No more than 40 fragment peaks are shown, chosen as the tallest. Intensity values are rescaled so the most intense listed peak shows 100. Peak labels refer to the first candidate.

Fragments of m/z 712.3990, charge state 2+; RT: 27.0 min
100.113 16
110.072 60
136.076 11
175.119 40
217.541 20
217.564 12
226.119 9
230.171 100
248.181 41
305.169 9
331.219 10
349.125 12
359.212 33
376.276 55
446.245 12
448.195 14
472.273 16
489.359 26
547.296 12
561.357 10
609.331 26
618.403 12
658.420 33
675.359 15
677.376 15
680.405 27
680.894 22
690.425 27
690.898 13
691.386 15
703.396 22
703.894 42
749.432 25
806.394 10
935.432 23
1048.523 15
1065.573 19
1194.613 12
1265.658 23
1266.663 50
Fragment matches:
376.276: y(1)
489.359: y(2)
618.403: y(3)
749.432: y(4)
1065.573: y(7)
359.212: b(1)
446.245: b(2)
547.296: b(3)
675.359: b(4)
806.394: b(5)
935.432: b(6)
1048.523: b(7)
331.219: a(1)
703.396: precursor-H2O(2+)
703.894: precursor-NH3(2+)
230.171: whole tag
Best match: [+229.1629]-ESTQMELK[+229.1629]
Confidence in the match: confident, 99%
Elemental formula: C55[13C]8H108N12[15N]2O20S | Error: +2.8 ppm | Backbone bonds with an ion: 7 of 7 | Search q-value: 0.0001 | Source protein: Proline-rich coiled-coil 2B (Prrc2b, D3ZZ51) | Residues: 2139-2146 | Protein's organism: Rattus norvegicus | Measured neutral mass: 1422.783 Da

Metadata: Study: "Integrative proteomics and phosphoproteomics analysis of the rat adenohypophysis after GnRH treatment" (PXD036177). The sample under study is from Rattus norvegicus. Recorded for this sample: material: adenohypophysis; multiplexed conditions: negative control and GnRH (gonadorelin) treated. The digesting enzyme was trypsin. Fragmentation: HCD; instrument: Q Exactive HF.